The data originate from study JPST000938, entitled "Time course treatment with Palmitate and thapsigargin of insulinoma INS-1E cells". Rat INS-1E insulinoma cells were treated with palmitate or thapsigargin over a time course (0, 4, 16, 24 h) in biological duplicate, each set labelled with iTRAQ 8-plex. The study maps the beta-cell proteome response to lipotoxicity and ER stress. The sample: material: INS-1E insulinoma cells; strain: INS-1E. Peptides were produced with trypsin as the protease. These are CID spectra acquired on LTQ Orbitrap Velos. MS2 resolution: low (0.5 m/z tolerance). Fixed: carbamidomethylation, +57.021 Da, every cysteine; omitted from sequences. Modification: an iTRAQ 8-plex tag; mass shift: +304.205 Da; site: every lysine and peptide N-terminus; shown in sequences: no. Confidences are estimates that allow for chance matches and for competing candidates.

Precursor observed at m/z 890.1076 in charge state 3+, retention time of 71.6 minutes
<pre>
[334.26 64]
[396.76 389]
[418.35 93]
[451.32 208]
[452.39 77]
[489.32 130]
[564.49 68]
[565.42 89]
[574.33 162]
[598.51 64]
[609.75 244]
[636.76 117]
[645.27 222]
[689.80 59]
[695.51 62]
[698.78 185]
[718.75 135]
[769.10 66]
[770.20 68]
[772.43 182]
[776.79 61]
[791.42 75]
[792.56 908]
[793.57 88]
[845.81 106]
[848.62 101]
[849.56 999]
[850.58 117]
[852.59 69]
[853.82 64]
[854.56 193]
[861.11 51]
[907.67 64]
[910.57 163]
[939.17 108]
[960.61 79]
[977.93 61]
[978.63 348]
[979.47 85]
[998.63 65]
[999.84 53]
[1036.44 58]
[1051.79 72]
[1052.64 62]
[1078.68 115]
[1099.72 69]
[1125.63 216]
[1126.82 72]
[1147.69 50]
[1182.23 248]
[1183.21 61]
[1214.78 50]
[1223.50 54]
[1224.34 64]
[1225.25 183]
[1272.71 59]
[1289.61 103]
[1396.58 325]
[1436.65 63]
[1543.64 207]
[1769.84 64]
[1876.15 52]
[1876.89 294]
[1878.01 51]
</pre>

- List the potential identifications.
  LDEEGMNMGDFDANNIFK
Confidence: probable

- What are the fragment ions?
  418.35  b1
451.32  y1
452.39  y1 isotope
598.51  y2
636.76  y8++
645.27  b3-NH3
689.80  b10-H2O++
698.78  b10++
772.43  b11++
791.42  b4
845.81  y12++
1036.44  b16++
1125.63  y7
1126.82  y7 isotope
1272.71  y8
1396.58  b10
1543.64  b11

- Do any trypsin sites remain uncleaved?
  Missed cleavages: none.

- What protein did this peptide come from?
  DnaJ homolog subfamily C member 7 (Dnajc7, A0A0G2K435, Rattus norvegicus), residues 538 to 555.

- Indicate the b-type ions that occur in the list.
  b1, b4, b10, b11 and b16.

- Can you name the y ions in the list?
  y1, y2, y7, y8 and y12.